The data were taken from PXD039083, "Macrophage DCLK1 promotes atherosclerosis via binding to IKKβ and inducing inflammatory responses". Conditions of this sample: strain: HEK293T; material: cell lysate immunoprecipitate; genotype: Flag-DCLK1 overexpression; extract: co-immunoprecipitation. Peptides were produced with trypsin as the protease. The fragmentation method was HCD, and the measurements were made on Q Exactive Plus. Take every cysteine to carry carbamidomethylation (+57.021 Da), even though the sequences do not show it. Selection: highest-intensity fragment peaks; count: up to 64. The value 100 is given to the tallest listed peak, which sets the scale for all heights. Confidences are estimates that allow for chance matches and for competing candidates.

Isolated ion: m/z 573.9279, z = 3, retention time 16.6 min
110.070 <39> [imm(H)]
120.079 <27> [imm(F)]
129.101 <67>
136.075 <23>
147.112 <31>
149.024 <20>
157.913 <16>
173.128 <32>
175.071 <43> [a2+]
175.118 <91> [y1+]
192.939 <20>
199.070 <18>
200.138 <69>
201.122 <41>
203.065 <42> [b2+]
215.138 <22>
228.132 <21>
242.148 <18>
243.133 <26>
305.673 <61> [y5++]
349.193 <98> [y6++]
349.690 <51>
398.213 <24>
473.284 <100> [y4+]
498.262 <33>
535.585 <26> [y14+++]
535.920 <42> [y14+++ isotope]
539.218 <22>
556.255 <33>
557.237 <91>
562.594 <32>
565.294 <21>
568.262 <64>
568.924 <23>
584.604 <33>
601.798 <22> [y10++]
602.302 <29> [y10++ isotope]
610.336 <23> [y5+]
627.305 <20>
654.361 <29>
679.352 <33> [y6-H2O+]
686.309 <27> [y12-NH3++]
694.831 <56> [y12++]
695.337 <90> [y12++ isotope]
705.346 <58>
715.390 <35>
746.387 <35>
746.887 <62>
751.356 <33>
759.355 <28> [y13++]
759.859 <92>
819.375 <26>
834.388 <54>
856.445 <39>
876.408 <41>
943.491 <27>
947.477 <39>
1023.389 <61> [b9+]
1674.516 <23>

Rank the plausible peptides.
DSEADRFSDSHNALR [0.99]